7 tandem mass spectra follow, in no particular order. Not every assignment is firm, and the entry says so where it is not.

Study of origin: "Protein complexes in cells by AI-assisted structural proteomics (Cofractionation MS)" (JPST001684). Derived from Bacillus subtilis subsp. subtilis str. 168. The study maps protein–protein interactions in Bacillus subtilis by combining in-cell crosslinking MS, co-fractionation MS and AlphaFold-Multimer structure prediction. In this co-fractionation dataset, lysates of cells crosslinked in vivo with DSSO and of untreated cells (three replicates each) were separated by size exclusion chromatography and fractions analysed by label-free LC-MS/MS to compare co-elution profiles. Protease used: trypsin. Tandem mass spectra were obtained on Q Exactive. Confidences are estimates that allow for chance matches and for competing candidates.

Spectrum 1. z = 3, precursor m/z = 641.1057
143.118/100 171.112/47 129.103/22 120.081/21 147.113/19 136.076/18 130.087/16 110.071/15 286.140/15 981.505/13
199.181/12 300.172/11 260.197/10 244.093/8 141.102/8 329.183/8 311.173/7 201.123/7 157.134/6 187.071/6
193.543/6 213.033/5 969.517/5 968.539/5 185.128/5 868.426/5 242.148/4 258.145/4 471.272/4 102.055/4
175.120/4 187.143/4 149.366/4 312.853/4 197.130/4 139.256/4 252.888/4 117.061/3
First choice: not identified
Measured neutral mass: 1920.295 Da

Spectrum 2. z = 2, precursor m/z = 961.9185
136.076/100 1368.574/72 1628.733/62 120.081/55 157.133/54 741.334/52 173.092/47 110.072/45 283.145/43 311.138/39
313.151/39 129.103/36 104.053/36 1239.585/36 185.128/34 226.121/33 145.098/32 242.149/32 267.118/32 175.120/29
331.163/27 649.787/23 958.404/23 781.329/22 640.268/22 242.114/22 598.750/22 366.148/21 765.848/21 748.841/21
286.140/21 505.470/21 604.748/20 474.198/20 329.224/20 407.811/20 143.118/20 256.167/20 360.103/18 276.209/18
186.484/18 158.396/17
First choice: no reliable match
Measured neutral mass: 1921.822 Da

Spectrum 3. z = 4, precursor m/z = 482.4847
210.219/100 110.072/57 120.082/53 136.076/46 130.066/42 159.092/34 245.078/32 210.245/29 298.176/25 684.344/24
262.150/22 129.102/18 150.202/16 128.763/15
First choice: unassigned
Measured neutral mass: 1925.910 Da

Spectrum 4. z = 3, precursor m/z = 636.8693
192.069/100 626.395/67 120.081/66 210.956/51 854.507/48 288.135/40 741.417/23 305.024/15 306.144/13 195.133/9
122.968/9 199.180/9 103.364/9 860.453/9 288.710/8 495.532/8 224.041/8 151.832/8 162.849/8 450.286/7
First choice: unidentified
Measured neutral mass: 1907.586 Da

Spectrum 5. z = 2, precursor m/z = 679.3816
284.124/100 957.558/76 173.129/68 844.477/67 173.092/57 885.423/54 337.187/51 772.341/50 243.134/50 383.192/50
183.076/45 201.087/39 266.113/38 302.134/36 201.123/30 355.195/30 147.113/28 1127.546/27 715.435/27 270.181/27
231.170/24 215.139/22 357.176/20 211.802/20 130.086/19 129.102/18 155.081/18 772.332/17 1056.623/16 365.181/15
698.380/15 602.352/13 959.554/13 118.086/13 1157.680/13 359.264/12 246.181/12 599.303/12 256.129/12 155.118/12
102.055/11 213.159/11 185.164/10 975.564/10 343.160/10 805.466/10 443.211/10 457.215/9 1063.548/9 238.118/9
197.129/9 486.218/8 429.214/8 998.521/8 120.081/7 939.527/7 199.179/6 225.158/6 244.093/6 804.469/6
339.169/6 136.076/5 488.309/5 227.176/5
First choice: TEAVLIAK(ac)SDGVL (0.50); else another sequence or form (0.50)
Measured neutral mass: 1356.749 Da
Fragment assignments:
y2+ +VL: 231.170
y8+: 844.477
y9+ +L: 957.558
y10+ +V: 1056.623
b3+ +TEA: 302.134
y2-H2O+: 213.159
y3-H2O+: 270.181
b3-H2O+: 284.124
b4-H2O+: 383.192
immonium E: 102.055

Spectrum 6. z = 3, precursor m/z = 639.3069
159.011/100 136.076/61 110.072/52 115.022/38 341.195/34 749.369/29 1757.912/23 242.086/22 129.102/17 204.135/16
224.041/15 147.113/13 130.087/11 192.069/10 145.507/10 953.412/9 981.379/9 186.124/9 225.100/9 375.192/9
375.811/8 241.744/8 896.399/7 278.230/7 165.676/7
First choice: KDGTPSSPAYYTDRETK (0.60); else another sequence or form (0.40)
Measured neutral mass: 1914.899 Da
Fragment assignments:
y1+ +K: 147.113
y6+: 749.369
y6++: 375.192
y1-H2O+: 129.102
y1-NH3+: 130.087
immonium Y: 136.076

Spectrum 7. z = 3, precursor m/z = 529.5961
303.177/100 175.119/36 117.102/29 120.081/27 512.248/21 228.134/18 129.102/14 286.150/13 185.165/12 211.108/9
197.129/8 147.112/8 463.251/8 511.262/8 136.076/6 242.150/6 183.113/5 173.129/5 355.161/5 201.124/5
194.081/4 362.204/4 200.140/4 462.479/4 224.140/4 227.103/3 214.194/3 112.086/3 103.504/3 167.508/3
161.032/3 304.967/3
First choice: no peptide assigned
Measured neutral mass: 1585.766 Da